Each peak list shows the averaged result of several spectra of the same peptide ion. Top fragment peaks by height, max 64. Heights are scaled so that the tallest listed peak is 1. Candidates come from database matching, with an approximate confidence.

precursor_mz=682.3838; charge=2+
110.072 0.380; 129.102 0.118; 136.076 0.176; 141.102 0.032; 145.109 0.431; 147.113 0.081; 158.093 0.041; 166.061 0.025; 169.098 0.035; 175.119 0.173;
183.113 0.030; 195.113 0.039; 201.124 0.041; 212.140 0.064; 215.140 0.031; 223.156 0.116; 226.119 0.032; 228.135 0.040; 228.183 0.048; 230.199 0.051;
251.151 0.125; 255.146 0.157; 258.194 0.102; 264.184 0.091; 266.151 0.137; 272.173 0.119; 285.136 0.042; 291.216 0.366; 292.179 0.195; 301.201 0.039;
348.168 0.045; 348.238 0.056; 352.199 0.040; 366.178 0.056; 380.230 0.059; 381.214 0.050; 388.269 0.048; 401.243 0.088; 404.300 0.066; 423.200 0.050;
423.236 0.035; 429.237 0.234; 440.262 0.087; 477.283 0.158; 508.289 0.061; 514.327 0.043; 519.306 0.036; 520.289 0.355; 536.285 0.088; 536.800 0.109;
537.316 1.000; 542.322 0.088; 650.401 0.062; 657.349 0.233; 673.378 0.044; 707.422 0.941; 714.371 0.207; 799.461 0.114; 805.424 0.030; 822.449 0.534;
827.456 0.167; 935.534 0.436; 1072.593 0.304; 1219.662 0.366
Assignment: [+144.1021]-FHLDGIPPAPR
Chance of being right: 0.99
Mods: an iTRAQ 4-plex tag on the N-terminus
Molecular formula: C61[13C]3H98N17[15N]O15
Cleavages seen: 9 of 10
Order not fixed by the main ion series: P8-A9
Fragment ions: 175.119 -> y1 +R, 272.173 -> y2 +P, 440.262 -> y4 +PA, 537.316 -> y5 +P, 650.401 -> y6 +I, 707.422 -> y7 +G, 822.449 -> y8 +D, 935.534 -> y9 +L, 1072.593 -> y10 +H, 536.800 -> y10++, 292.179 -> b1 +[+144.1021]-F, 429.237 -> b2 +H, 542.322 -> b3 +L, 657.349 -> b4 +D, 714.371 -> b5 +G, 827.456 -> b6 +I, 158.093 -> y1-NH3, 255.146 -> y2-NH3, 423.236 -> y4-NH3, 520.289 -> y5-NH3, 805.424 -> y8-NH3, 264.184 -> a1, 401.243 -> a2, 514.327 -> a3, 799.461 -> a6, 673.378 -> p-H2O++, 141.102 -> internal PA-CO, 169.098 -> internal PA, 195.113 -> internal PP, 223.156 -> internal HL-CO, 251.151 -> internal HL, 266.151 -> internal PPA, 366.178 -> internal HLD, 423.200 -> internal HLDG, 110.072 -> Imm-H, 145.109 -> tag ion

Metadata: This one is from Plasmodium falciparum. Dissociation method: HCD.